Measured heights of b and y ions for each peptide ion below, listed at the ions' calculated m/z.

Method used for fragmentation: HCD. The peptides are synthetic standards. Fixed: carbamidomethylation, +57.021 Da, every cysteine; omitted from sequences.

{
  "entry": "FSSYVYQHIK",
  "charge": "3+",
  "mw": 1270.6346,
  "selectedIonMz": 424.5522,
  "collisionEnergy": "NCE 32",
  "msms": [[147.1128, 39, "y1"], [235.1077, 13, "b2"], [260.1969, 18, "y2"], [394.2267, 14, "y6^2+"], [397.2558, 39, "y3"], [475.7584, 12, "y7^2+"], [525.3143, 16, "y4"], [562.7904, 12, "y9^2+"], [688.3777, 100, "y5"], [787.4461, 61, "y6"], [950.5094, 16, "y7"]]
}

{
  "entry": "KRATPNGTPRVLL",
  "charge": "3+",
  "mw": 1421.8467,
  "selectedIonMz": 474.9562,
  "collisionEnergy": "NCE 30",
  "msms": [[132.1019, 31, "y1"], [245.1860, 2, "y2"], [277.6741, 5, "b5^2+"], [299.2078, 10, "y5^2+"], [334.6956, 7, "b6^2+"], [349.7316, 2, "y6^2+"], [363.2063, 9, "b7^2+"], [413.7301, 18, "b8^2+"], [457.2881, 9, "b4"], [483.7902, 4, "y9^2+"], [540.3071, 4, "b10^2+"], [589.8412, 7, "b11^2+"], [597.4083, 100, "y5"], [646.3833, 27, "b12^2+"], [668.3839, 4, "b6"], [698.4559, 6, "y6"], [725.4053, 7, "b7"], [755.4774, 21, "y7"], [826.4530, 3, "b8"], [869.5203, 6, "y8"]]
}

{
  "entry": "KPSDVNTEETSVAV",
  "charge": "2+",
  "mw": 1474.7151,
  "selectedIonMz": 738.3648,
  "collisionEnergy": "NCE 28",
  "msms": [[118.0863, 16, "y1"], [189.1234, 100, "y2"], [226.1550, 3, "b2"], [288.1918, 12, "y3"], [313.1870, 1, "b3"], [371.6901, 1, "b7^2+"], [375.2238, 4, "y4"], [428.2140, 6, "b4"], [436.2114, 9, "b8^2+"], [476.2715, 3, "y5"], [500.7327, 40, "b9^2+"], [527.2824, 14, "b5"], [551.2566, 22, "b10^2+"], [594.7726, 36, "b11^2+"], [605.3141, 1, "y6"], [641.3253, 12, "b6"], [644.3068, 15, "b12^2+"], [679.8253, 15, "b13^2+"], [742.3730, 11, "b7"], [871.4156, 28, "b8"], [1000.4582, 28, "b9"], [1101.5059, 18, "b10"], [1188.5378, 47, "b11"], [1287.6063, 35, "b12"], [1358.6434, 3, "b13"]]
}

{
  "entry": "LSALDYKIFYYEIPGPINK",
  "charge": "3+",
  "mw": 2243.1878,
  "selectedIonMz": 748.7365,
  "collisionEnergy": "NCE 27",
  "msms": [[147.1128, 1, "y1"], [201.1234, 6, "b2"], [261.1557, 3, "y2"], [272.1605, 4, "b3"], [313.1870, 18, "y6^2+"], [369.7291, 3, "y7^2+"], [385.2445, 2, "b4"], [471.2926, 3, "y4"], [500.2715, 3, "b5"], [528.3140, 5, "y5"], [607.8264, 1, "b10^2+"], [625.3668, 100, "y6"], [663.3348, 3, "b6"], [689.3581, 3, "b11^2+"], [738.4509, 10, "y7"], [753.8794, 4, "b12^2+"], [791.4298, 4, "b7"], [791.4374, 4, "y13^2+"], [867.4935, 7, "y8"], [872.9691, 4, "y14^2+"], [904.5139, 3, "b8"], [930.4825, 5, "y15^2+"], [987.0246, 4, "y16^2+"], [1022.5432, 7, "y17^2+"], [1030.5568, 6, "y9"], [1051.5823, 5, "b9"], [1066.0592, 5, "y18^2+"], [1193.6201, 3, "y10"], [1214.6456, 8, "b10"], [1340.6885, 3, "y11"], [1377.7089, 2, "b11"], [1453.7726, 2, "y12"], [1506.7515, 11, "b12"], [1619.8356, 2, "b13"]]
}

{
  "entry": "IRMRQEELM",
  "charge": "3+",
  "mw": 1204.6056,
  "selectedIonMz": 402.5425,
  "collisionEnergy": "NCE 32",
  "msms": [[150.0583, 33, "y1"], [201.1201, 3, "b3^2+"], [263.1424, 1, "y2"], [270.1924, 2, "b2"], [279.1707, 3, "b4^2+"], [343.2000, 3, "b5^2+"], [407.7213, 32, "b6^2+"], [472.2426, 100, "b7^2+"], [528.7845, 9, "b8^2+"], [943.4778, 2, "b7"]]
}

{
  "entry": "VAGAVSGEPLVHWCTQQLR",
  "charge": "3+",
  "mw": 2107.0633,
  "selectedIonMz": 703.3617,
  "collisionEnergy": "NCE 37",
  "msms": [[171.1128, 54, "b2"], [175.1190, 31, "y1"], [228.1343, 100, "b3"], [288.2030, 7, "y2"], [299.1714, 49, "b4"], [544.3202, 5, "y4"], [564.7720, 38, "y8^2+"], [614.3062, 11, "y9^2+"], [645.3679, 13, "y5"], [671.3359, 7, "b8"], [719.3746, 45, "y11^2+"], [805.3985, 49, "y6"], [855.9227, 22, "y14^2+"], [991.4778, 85, "y7"], [1128.5367, 89, "y8"], [1227.6051, 23, "y9"], [1340.6892, 9, "y10"], [1437.7419, 22, "y11"]]
}

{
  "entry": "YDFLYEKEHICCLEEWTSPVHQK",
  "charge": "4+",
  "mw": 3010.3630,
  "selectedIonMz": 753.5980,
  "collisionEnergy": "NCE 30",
  "msms": [[147.1128, 9, "y1"], [275.1714, 14, "y2"], [279.0975, 40, "b2"], [304.6794, 36, "y5^2+"], [348.1954, 23, "y6^2+"], [398.7192, 11, "y7^2+"], [412.2303, 38, "y3"], [426.1660, 52, "b3"], [491.7589, 7, "y8^2+"], [511.2987, 6, "y4"], [539.2500, 18, "b4"], [608.3515, 100, "y5"], [613.2798, 5, "b9^2+"], [634.2797, 5, "b14^3+"], [695.3835, 88, "y6"], [702.3134, 6, "b5"], [739.3203, 5, "b16^3+"], [749.8372, 7, "b11^2+"], [796.4312, 73, "y7"], [825.0474, 11, "y19^3+"], [829.8525, 18, "b12^2+"], [831.3560, 5, "b6"], [837.3741, 8, "y13^2+"], [886.3945, 15, "b13^2+"], [950.9158, 26, "b14^2+"], [955.7598, 5, "b22^3+"], [982.5105, 21, "y8"], [1015.4371, 61, "b15^2+"], [1108.4768, 6, "b16^2+"], [1111.5531, 12, "y9"], [1225.5524, 6, "b9"], [1240.5957, 5, "y10"], [1338.6365, 6, "b10"], [1498.6671, 4, "b11"]]
}

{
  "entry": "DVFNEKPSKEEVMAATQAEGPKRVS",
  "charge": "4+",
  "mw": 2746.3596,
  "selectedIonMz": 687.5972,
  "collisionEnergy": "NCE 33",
  "msms": [[106.0499, 12, "y1"], [215.1026, 100, "b2"], [258.1486, 5, "y7^3+"], [293.6872, 4, "y5^2+"], [322.1979, 19, "y6^2+"], [361.2194, 6, "y3"], [362.1711, 8, "b3"], [386.7192, 4, "y7^2+"], [422.2378, 6, "y8^2+"], [476.2140, 4, "b4"], [486.2671, 8, "y9^2+"], [536.7909, 18, "y10^2+"], [572.3094, 25, "y11^2+"], [586.3671, 8, "y5"], [587.7906, 6, "b10^2+"], [605.2566, 5, "b5"], [607.8280, 55, "y12^2+"], [610.9841, 6, "y17^3+"], [643.3886, 36, "y6"], [652.3119, 14, "b11^2+"], [672.3457, 25, "y19^3+"], [673.3483, 65, "y13^2+"], [701.8461, 4, "b12^2+"], [715.0441, 12, "y20^3+"], [722.8824, 20, "y14^2+"], [733.3515, 4, "b6"], [767.3663, 5, "b13^2+"], [772.4312, 25, "y7"], [787.4037, 15, "y15^2+"], [796.0726, 13, "y22^3+"], [838.4034, 5, "b15^2+"], [843.4683, 27, "y8"], [845.0953, 28, "y23^3+"], [851.9250, 10, "y16^2+"], [971.5269, 10, "y9"], [1008.0150, 16, "y19^2+"], [1072.5746, 12, "y10"], [1143.6117, 7, "y11"], [1214.6488, 5, "y12"]]
}

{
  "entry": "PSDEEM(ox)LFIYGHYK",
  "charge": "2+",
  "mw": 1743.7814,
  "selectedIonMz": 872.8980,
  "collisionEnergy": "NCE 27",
  "msms": [[300.1190, 31, "b3"], [310.1761, 34, "y2"], [429.1616, 52, "b4"], [504.2565, 57, "y4"], [558.2042, 32, "b5"], [667.3198, 87, "y5"], [718.3135, 42, "b12^2+"], [780.4039, 70, "y6"], [780.8556, 32, "y12^2+"], [927.4723, 100, "y7"], [965.3921, 48, "b8"], [1040.5564, 63, "y8"], [1187.5918, 36, "y9"]]
}

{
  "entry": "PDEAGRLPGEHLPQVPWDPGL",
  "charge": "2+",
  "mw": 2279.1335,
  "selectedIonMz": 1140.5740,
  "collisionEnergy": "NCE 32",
  "msms": [[213.0870, 3, "b2"], [286.1761, 54, "y3"], [401.2031, 40, "y4"], [580.2782, 15, "b11^2+"], [626.2892, 5, "b6"], [636.8202, 26, "b12^2+"], [684.3351, 87, "y6"], [685.3466, 23, "b13^2+"], [739.3734, 21, "b7"], [749.3759, 52, "b14^2+"], [783.4036, 13, "y7"], [798.9101, 58, "b15^2+"], [836.4261, 5, "b8"], [940.4761, 5, "b17^2+"], [997.9896, 100, "b18^2+"], [1008.5149, 27, "y9"], [1022.4902, 24, "b10"], [1159.5491, 25, "b11"], [1258.6578, 5, "y11"], [1272.6332, 93, "b12"], [1497.7445, 6, "b14"], [1596.8129, 34, "b15"]]
}

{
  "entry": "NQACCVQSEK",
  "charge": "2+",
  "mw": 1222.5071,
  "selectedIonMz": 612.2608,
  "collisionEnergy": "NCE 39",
  "msms": [[147.1128, 100, "y1"], [243.1088, 55, "b2"], [314.1459, 17, "b3"], [363.1874, 57, "y3"], [491.2460, 16, "y4"], [590.3144, 15, "y5"], [750.3451, 38, "y6"], [910.3757, 39, "y7"], [981.4128, 20, "y8"]]
}